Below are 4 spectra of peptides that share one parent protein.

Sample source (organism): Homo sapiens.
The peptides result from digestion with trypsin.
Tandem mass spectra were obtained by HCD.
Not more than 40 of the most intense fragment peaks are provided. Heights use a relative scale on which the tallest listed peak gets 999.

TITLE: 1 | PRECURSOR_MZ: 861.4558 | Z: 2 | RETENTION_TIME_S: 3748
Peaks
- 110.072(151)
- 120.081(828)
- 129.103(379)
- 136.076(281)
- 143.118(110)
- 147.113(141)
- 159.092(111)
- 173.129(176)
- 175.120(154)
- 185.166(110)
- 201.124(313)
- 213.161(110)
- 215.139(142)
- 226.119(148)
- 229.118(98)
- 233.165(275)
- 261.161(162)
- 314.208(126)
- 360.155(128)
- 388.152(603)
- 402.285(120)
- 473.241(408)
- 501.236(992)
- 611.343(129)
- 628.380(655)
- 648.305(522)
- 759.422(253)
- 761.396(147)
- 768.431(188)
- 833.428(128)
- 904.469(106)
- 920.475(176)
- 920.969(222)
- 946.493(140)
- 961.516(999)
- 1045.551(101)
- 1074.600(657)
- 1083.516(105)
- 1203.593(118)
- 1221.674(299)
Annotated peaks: 147.113 -> y1, 402.285 -> y3, 628.380 -> y5, 759.422 -> y6, 961.516 -> y8, 1074.600 -> y9, 1221.674 -> y10, 611.343 -> y10²⁺, 388.152 -> b3, 501.236 -> b4, 648.305 -> b5, 761.396 -> b6, 129.103 -> y1-H2O, 360.155 -> a3, 473.241 -> a4, 201.124 -> internal EV-CO, 215.139 -> internal LT, 229.118 -> internal EV, 233.165 -> internal FL-CO, 261.161 -> internal FL, 120.081 -> immonium F
Peptide: (pyro)-QEFLFLTTMPEVRK [99%]

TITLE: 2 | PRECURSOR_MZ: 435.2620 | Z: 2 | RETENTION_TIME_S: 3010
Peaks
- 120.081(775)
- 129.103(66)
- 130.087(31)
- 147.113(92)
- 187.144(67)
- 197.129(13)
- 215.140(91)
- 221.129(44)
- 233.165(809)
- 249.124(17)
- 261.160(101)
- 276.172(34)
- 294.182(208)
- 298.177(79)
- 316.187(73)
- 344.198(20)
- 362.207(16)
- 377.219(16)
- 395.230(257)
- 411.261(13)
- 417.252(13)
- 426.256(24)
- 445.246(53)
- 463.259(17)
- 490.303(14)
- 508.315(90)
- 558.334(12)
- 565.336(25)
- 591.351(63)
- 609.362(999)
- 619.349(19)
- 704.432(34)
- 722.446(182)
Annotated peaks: 147.113 -> y1, 294.182 -> y2, 395.230 -> y3, 508.315 -> y4, 609.362 -> y5, 722.446 -> y6, 261.160 -> b2, 362.207 -> b3, 129.103 -> y1-H2O, 130.087 -> y1-NH3, 276.172 -> y2-H2O, 377.219 -> y3-H2O, 490.303 -> y4-H2O, 591.351 -> y5-H2O, 704.432 -> y6-H2O, 344.198 -> b3-H2O, 558.334 -> b5-H2O, 233.165 -> a2, 426.256 -> precursor-H2O²⁺, 187.144 -> internal IT-CO, 197.129 -> internal IT-H2O, 215.140 -> internal IT, 221.129 -> internal TF-CO, 249.124 -> internal TF, 298.177 -> internal TLT-H2O, 316.187 -> internal TLT, 463.259 -> internal TLTF, 120.081 -> immonium F
Peptide: FITLTFK [99%]

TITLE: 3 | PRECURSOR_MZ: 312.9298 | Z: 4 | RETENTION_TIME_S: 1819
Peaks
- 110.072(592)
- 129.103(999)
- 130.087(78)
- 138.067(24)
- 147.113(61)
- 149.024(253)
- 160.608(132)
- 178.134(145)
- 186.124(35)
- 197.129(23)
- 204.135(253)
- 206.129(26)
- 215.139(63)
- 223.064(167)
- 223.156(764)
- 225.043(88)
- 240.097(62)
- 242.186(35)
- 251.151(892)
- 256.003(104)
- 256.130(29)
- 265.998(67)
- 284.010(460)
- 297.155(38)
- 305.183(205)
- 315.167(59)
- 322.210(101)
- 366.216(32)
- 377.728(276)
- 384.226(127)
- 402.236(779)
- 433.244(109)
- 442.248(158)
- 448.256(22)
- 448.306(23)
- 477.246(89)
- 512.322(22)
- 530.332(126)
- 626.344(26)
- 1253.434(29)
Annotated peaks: 147.113 -> y1, 204.135 -> y2, 305.183 -> y3, 402.236 -> y4, 530.332 -> y5, 322.210 -> y6²⁺, 251.151 -> b2, 477.246 -> b4, 129.103 -> y1-H2O, 130.087 -> y1-NH3, 186.124 -> y2-H2O, 384.226 -> y4-H2O, 512.322 -> y5-H2O, 377.728 -> y7-H2O²⁺, 442.248 -> y8-H2O²⁺, 223.156 -> a2, 242.186 -> internal LK, 256.130 -> internal PTG, 110.072 -> immonium H
Peptide: HIPEELKPTGK [99%]

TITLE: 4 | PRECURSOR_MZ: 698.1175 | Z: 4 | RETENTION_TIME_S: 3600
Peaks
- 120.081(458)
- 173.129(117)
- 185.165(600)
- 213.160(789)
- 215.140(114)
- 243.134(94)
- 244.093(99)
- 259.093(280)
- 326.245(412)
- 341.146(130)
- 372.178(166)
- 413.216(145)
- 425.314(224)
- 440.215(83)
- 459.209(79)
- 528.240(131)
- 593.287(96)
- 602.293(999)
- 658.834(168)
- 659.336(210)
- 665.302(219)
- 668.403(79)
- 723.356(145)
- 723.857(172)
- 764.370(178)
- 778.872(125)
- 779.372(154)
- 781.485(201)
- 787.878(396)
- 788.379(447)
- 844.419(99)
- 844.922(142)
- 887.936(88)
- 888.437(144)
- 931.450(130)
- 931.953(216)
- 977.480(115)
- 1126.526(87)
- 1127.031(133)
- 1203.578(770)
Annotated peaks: 413.216 -> y3, 528.240 -> y4, 665.302 -> y5, 764.370 -> y6, 977.480 -> y8, 1203.578 -> y10, 602.293 -> y10²⁺, 658.834 -> y11²⁺, 723.356 -> y12²⁺, 787.878 -> y13²⁺, 844.419 -> y14²⁺, 887.936 -> y15²⁺, 931.450 -> y16²⁺, 1126.526 -> y20²⁺, 213.160 -> b2, 326.245 -> b3, 425.314 -> b4, 781.485 -> b8, 593.287 -> y10-H2O²⁺, 778.872 -> y13-H2O²⁺, 779.372 -> y13-NH3²⁺, 185.165 -> a2, 215.140 -> internal IE-CO, 243.134 -> internal IE, 244.093 -> internal EN, 259.093 -> internal EE, 341.146 -> internal PEN, 372.178 -> internal IEE, 440.215 -> internal PENV, 459.209 -> internal SIEE, 120.081 -> immonium F, 659.336 -> y11²⁺ isotope, 723.857 -> y12²⁺ isotope, 788.379 -> y13²⁺ isotope, 844.922 -> y14²⁺ isotope, 888.437 -> y15²⁺ isotope, 931.953 -> y16²⁺ isotope, 1127.031 -> y20²⁺ isotope
Peptide: VLIVLN(deam)GAFSSIEEIPENVVHDHEK [99%]

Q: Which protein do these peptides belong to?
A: Carbohydrate sulfotransferase 10 (CHST10, O43529).

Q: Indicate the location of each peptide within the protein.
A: FITLTFK (24-30), QEFLFLTTMPEVRK (39-52), HIPEELKPTGK (58-68), VLIVLNGAFSSIEEIPENVVHDHEK (137-161).

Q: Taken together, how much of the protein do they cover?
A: A total of 57 of 356 residues (16%).